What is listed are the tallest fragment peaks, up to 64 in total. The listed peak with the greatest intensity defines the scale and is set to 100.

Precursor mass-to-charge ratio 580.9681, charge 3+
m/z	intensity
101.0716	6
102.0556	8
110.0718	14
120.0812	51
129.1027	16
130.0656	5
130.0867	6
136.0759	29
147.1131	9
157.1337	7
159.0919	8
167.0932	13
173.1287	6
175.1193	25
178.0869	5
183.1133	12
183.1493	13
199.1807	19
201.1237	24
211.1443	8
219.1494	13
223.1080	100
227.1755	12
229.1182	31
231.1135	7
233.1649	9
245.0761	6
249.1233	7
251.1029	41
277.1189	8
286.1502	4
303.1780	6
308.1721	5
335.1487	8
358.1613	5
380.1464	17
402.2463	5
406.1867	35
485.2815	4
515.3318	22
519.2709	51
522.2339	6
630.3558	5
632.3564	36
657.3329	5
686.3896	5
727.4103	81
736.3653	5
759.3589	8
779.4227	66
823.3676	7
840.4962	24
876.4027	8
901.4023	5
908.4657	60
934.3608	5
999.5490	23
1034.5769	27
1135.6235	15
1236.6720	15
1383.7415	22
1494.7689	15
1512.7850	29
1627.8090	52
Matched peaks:
727.4103,y6+
1627.8090,y13+
120.0812,imm. F
229.1182,b2+
1512.7850,y12+
1034.5769,y8+
175.1193,y1+
201.1237,a2+
840.4962,y7+
515.3318,y4+
1383.7415,y11+
1135.6235,y9+
1236.6720,y10+
1494.7689,y12-H2O+
110.0718,imm. H
102.0556,imm. E
303.1780,y2+
101.0716,imm. Q
630.3558,y5+
901.4023,b7+
358.1613,b3+
402.2463,y3+
286.1502,y2-NH3+
Best candidate: LDEFTTH[+57.0215]LPDIVQR (confidence 90%)
Modified residues: carbamidomethylation on H7
Theoretical neutral mass: 1739.8842 Da
Mass error: -1.0 ppm
Intensity explained: 41%
Cleavages seen: 13 of 13
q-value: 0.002
Observed mass: 1739.882 Da

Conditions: The specimen is from Trypanosoma brucei. Sample details: material: cells; time: bloodstream form. For digestion, trypsin was used. Instrument | Q Exactive. Note that fragments of known charge are reported as if singly charged.